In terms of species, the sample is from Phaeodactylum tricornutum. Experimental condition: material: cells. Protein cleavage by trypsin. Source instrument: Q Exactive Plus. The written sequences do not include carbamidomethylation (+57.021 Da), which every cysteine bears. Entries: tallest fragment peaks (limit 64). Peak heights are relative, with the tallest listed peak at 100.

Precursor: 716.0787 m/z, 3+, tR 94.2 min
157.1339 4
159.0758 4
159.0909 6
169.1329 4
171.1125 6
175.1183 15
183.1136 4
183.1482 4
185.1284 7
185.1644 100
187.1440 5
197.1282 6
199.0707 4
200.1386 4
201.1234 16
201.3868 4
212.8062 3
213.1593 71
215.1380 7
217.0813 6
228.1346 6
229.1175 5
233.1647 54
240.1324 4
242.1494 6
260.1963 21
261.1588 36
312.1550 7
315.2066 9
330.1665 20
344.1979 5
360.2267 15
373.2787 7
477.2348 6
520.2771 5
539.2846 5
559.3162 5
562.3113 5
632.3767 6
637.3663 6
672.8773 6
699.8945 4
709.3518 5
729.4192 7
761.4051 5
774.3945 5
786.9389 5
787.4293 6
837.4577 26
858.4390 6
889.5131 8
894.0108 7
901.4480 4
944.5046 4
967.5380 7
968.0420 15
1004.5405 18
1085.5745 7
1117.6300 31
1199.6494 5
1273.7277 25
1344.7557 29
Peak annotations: y2 = 260.1963; y3 = 373.2787; y3++ = 187.1440; y5 = 632.3767; y7 = 889.5131; y8 = 1004.5405; y9 = 1117.6300; y9++ = 559.3162; y11 = 1273.7277; y11++ = 637.3663; y12 = 1344.7557; y12++ = 672.8773; y13++ = 729.4192; y14++ = 786.9389; y15++ = 837.4577; y16++ = 894.0108; y17++ = 967.5380; b2 = 213.1593; b3 = 360.2267; y10-NH3 = 1199.6494; a2 = 185.1644; int. IA-CO = 157.1339; int. IA = 185.1284; int. LT-H2O = 197.1282; int. TD-H2O = 199.0707; int. DI-CO = 201.1234; int. LT = 215.1380; int. TD = 217.0813; int. AGV = 228.1346; int. DI = 229.1175; int. LF-CO = 233.1647; int. QL = 242.1494; int. LF = 261.1588; int. LTD-H2O = 312.1550; int. LTD = 330.1665; int. FLTD = 477.2348; y17++ 13C = 968.0420
Leading candidate: VLFLTDIAGVLDKEMQLLK
ID confidence: confident
Formula: C99H168N22O28S
Intensity explained: 83%
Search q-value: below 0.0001
Protein: acetylglutamate kinase (PTTT1_LOCUS5746, A0A8J9S0A4)
Neutral mass: 2145.214 Da
Residues whose order the peaks leave open: V1-L2, G9-V10, K13-E14, M15-Q16, L18-K19